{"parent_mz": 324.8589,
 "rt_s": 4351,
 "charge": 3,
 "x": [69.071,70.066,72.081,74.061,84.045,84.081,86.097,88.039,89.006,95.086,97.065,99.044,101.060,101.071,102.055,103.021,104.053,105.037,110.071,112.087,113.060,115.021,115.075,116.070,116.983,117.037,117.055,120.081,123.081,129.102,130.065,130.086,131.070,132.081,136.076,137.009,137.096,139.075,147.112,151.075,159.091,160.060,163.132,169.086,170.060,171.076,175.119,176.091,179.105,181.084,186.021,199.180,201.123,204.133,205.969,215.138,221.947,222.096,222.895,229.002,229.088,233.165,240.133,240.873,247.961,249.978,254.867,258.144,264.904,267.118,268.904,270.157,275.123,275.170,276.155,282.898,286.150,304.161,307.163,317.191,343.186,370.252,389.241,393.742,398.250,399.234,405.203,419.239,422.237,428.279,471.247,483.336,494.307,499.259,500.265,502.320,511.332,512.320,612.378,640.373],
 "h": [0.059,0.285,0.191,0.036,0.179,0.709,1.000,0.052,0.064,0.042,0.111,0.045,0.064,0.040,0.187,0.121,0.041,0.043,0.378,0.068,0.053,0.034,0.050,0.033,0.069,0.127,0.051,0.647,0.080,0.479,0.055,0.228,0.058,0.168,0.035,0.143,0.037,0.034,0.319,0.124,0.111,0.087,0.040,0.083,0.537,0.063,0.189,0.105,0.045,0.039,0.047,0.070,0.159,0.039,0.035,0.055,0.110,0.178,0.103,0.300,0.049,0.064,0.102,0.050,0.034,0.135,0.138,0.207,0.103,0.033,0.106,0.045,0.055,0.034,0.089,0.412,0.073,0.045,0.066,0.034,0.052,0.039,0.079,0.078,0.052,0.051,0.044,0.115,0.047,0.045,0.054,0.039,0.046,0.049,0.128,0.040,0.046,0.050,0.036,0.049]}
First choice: WRQLIEK, probability 99%
Modifications: none
Calculated monoisotopic mass: 971.5553 Da
Mass error: -0.4 ppm
Cleavages seen: 6 of 6
Measured neutral mass: 971.555 Da
Residues whose order the peaks leave open: none
Assignments:
74.061 y1++
84.045 imm(E-H2O)
84.081 imm(K-NH3)
86.097 imm(L/I)
101.071 imm(Q)
102.055 imm(E)
112.087 imm(R-NH3)
129.102 y1-H2O
130.086 y1-NH3
147.112 y1
159.091 imm(W)
258.144 y2-H2O
276.155 y2
343.186 b2
389.241 y3
393.742 y6++
471.247 b3
502.320 y4
612.378 y5-H2O

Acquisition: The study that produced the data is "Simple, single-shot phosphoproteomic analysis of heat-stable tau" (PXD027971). Species in the dataset: Macaca mulatta and Rattus norvegicus. The proteins underwent trypsin digestion. Source instrument: Q Exactive.